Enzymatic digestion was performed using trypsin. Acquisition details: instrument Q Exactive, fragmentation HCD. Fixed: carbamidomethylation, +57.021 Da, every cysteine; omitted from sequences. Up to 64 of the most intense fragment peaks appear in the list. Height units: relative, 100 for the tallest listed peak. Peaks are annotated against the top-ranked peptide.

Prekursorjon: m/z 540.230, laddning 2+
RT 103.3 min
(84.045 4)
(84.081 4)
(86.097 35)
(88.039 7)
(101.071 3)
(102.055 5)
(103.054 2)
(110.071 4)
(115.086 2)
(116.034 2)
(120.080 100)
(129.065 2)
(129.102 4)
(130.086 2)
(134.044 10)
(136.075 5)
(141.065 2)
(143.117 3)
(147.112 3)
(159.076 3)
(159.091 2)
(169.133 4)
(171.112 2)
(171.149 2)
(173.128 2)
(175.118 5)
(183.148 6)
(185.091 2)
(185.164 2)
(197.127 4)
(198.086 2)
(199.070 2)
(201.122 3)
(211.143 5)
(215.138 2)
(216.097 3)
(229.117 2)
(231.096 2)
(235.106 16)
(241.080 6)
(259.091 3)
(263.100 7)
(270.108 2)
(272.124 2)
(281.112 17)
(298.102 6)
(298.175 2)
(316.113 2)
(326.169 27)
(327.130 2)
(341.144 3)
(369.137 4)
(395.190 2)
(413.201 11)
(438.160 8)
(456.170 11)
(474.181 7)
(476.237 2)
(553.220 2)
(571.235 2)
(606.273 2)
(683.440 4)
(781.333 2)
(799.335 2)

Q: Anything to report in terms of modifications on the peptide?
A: No modification to report.

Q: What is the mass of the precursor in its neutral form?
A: 1078.445 Da, obtained as 2 × (m/z − 1.00728).

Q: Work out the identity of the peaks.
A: 134.044 y1 +D, 281.112 y2 +F, 606.273 y5 +PLD, 259.091 b2 +EE, 316.113 b3 +G, 474.181 b5 +AS, 571.235 b6 +P, 799.335 b8 +LD, 116.034 y1-H2O, 263.100 y2-H2O, 241.080 b2-H2O, 298.102 b3-H2O, 369.137 b4-H2O, 456.170 b5-H2O, 553.220 b6-H2O, 781.333 b8-H2O, 102.055 a1, 231.096 a2, 101.071 internal GA-CO, 129.065 internal GA, 141.065 internal AS-H2O, 159.076 internal AS, 183.148 internal PL-CO, 185.091 internal SP, 198.086 internal GAS-H2O, 201.122 internal LD-CO, 211.143 internal PL, 216.097 internal GAS, 229.117 internal LD, 298.175 internal SPL, 326.169 internal PLD, 413.201 internal SPLD, 84.045 immonium E-H2O, 86.097 immonium L/I, 88.039 immonium D, 120.080 immonium F

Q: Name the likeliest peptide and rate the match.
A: EEGASPLDFD 99%